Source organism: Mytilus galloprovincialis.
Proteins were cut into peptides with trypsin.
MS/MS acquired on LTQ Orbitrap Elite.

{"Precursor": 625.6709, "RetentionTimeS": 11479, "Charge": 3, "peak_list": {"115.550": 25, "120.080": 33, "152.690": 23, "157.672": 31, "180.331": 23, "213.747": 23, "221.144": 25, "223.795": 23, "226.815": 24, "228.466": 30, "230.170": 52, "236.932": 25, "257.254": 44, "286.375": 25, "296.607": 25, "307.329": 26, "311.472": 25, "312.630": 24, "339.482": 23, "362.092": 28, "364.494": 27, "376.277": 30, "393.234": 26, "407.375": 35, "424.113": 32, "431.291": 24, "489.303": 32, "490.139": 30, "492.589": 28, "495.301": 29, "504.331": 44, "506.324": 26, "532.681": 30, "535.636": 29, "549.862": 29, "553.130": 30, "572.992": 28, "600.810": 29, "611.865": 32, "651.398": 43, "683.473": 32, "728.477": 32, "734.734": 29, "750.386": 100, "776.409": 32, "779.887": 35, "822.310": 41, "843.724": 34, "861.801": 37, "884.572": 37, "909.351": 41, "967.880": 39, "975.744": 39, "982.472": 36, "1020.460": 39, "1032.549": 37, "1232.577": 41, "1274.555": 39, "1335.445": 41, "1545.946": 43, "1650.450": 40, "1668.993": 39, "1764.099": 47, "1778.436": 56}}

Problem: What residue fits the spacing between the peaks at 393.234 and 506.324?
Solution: The difference is 113.090, which corresponds to leucine or isoleucine (L/I), residue mass 113.084.

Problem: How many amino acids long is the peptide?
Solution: Number of residues: 11.

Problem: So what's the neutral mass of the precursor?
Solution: A neutral mass of 1873.991 Da follows from (m/z − 1.00728) × 3.

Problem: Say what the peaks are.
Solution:
| m/z | ion |
|---|---|
| 120.080 | F immonium |
| 230.170 | intact tag |
| 376.277 | y1 |
| 393.234 | b1 |
| 504.331 | y2 |
| 506.324 | b2 |
| 651.398 | y3 |
| 750.386 | b4 |
| 982.472 | b6 |

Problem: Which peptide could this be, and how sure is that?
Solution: (+229.16)-YIEDMTEIFQK(+229.16) [0.99]

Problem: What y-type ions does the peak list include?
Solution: y1, y2 and y3.

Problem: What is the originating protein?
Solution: Protein kinase C and casein kinase substrate in neurons protein (MGAL_10B024475, A0A8B6CA66), residues 217 to 227.

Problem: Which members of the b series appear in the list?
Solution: b1, b2, b4 and b6.